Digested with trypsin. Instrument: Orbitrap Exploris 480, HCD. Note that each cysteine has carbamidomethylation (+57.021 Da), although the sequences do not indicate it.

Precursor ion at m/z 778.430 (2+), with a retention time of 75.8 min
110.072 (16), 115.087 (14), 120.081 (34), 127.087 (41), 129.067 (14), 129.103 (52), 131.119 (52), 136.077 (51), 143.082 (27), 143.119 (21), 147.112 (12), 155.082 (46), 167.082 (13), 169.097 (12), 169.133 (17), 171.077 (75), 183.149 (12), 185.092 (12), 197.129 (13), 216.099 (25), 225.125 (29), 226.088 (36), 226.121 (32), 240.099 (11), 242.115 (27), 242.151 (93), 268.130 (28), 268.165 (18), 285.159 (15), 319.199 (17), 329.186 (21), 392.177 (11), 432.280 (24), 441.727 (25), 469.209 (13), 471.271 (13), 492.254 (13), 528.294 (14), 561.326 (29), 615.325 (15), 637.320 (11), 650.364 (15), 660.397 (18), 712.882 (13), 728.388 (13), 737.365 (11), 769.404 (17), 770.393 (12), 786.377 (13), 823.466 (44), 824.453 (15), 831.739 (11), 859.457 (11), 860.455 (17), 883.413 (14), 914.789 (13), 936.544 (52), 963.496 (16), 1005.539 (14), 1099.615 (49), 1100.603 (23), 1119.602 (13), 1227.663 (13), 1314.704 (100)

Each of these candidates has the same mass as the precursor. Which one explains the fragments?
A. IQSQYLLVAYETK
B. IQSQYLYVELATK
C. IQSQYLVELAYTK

Candidate B: IQSQYLYVELATK. Series b and y, matched ions: 8 for A, 12 for B and 8 for C.

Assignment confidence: near certain, 99%
Marked peaks: 129.103 -> y1-H2O | 136.077 -> imm Y | 147.112 -> y1 | 225.125 -> b2-NH3 | 242.151 -> b2 | 319.199 -> y3 | 329.186 -> b3 | 432.280 -> y4 | 561.326 -> y5 | 660.397 -> y6 | 712.882 -> y12-H2O^2+ | 769.404 -> precursor-H2O^2+ | 823.466 -> y7 | 936.544 -> y8 | 1099.615 -> y9 | 1227.663 -> y10 | 1314.704 -> y11